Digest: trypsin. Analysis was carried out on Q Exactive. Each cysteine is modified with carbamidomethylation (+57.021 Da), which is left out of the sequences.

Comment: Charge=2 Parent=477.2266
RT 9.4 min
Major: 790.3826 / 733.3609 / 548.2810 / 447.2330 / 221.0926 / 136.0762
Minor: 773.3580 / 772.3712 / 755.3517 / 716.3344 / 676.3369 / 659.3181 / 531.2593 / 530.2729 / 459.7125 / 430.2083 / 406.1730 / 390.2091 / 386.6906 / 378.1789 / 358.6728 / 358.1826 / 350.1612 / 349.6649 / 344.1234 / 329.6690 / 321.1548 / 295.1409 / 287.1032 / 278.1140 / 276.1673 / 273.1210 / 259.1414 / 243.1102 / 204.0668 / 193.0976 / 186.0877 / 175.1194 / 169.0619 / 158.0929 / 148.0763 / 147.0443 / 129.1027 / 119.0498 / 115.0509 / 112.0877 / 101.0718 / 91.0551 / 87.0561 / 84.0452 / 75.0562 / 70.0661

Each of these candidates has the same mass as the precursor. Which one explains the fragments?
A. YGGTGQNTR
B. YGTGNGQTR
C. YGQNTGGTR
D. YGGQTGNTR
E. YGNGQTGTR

D - YGGQTGNTR.

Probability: 0.99
Peak identities: {"Imm-Q-NH3": 84.0452, "Imm-N": 87.0561, "Imm-Q": 101.0718, "Imm-R-NH3": 112.0877, "int. GG": 115.0509, "Imm-Y": 136.0762, "y1-NH3": 158.0929, "y1": 175.1194, "int. GQ": 186.0877, "a2": 193.0976, "b2": 221.0926, "int. GGQ": 243.1102, "y2-NH3": 259.1414, "int. TGN": 273.1210, "y2": 276.1673, "b3": 278.1140, "y6-H2O++": 329.6690, "y7-H2O++": 358.1826, "y7-NH3++": 358.6728, "a4": 378.1789, "y8-H2O++": 386.6906, "y3": 390.2091, "b4": 406.1730, "y4-NH3": 430.2083, "y4": 447.2330, "y5-H2O": 530.2729, "y5": 548.2810, "y6-NH3": 659.3181, "y6": 676.3369, "y7-NH3": 716.3344, "y7": 733.3609, "y8-H2O": 772.3712, "y8-NH3": 773.3580, "y8": 790.3826}